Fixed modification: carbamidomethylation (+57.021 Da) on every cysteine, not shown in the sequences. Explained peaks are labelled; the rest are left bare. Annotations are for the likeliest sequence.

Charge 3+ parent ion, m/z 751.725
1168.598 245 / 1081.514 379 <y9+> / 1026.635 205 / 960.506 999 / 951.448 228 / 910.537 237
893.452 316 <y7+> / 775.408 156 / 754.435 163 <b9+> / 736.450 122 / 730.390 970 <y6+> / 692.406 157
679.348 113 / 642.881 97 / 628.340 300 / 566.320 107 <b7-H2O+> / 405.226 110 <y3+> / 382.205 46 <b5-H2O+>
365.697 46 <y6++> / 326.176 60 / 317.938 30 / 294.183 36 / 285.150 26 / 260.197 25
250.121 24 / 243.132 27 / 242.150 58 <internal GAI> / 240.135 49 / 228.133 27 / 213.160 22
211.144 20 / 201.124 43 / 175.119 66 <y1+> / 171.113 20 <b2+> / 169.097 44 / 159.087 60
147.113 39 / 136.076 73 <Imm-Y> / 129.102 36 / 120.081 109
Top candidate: LGTGAIAGIIAM[+15.9949]SSTYPLDMVR
Assignment confidence: 90%
Molecular formula: C98H165N25O31S2 | Theoretical neutral mass: 2252.1545 Da | Cleavages seen: 7 of 21 | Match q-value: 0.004 | Precursor neutral mass: 2252.153 Da

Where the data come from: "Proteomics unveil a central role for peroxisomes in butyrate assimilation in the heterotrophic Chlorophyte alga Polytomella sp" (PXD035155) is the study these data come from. Species of origin: Polytomella sp. SAG 198.80. Total cell proteins stacked in 12% SDS-PAGE, in-gel trypsin digestion; nanoLC-MS/MS on Ultimate 3000 RSLCnano with C18 column (80 min gradient) and Q Exactive HF; label-free MS1 quantification. Experimental condition: strain: SAG 198.80; material: cells; medium: HAP medium with acetate (1 gC/L); time: exponential growth phase. The peptides result from digestion with trypsin. The spectra were recorded on Q Exactive HF.